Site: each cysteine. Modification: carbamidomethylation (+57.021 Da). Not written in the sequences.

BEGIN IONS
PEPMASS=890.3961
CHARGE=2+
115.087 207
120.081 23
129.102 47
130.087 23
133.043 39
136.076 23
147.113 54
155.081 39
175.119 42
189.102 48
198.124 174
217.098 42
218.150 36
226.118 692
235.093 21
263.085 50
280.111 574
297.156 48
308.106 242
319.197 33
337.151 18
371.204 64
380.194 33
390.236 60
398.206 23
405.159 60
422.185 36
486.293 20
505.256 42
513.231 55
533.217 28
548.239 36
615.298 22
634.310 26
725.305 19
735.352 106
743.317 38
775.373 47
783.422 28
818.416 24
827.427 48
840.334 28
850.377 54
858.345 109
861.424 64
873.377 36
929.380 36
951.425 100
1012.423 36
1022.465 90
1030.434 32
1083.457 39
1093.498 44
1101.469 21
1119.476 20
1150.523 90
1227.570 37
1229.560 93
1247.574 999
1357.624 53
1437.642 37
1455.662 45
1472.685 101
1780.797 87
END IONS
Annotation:
* 147.113 = y(1) +K
* 218.150 = y(2) +A
* 319.197 = y(3) +T
* 390.236 = y(4) +A
* 735.352 = y(7) +TED
* 850.377 = y(8) +D
* 951.425 = y(9) +T
* 1022.465 = y(10) +A
* 1093.498 = y(11) +A
* 1150.523 = y(12) +G
* 1247.574 = y(13) +P
* 1472.685 = y(15) +PQ
* 308.106 = b(2) +CF
* 405.159 = b(3) +P
* 533.217 = b(4) +Q
* 129.102 = y(1)-H2O
* 130.087 = y(1)-NH3
* 1229.560 = y(13)-H2O
* 1357.624 = y(14)-H2O
* 1455.662 = y(15)-NH3
* 133.043 = a(1)
* 280.111 = a(2)
* 155.081 = internal PG
* 198.124 = internal PQ-CO
* 226.118 = internal PQ
* 297.156 = internal PGAA
* 380.194 = internal PQPG
* 398.206 = internal PGAAT
* 513.231 = internal PGAATD
* 120.081 = immonium F
Leading candidate: CFPQPGAATDTEDATAK, near certain
Intensity explained: 73%; Cleavages seen: 13 of 16; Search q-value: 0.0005; Order taken from the database: C1-F2, T11-D13

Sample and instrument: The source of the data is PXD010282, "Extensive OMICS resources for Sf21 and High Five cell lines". Species in the dataset: Spodoptera frugiperda and Trichoplusia ni. Experimental condition: strain: Sf21; material: cells; extract: tryptic peptides, high pH reversed-phase prefractionated; method: MaxQuant Andromeda peak list, HCD FTMS. Enzyme used for proteolysis: trypsin. Processing: isotope clusters collapsed and converted to charge 1; other peaks left as measured.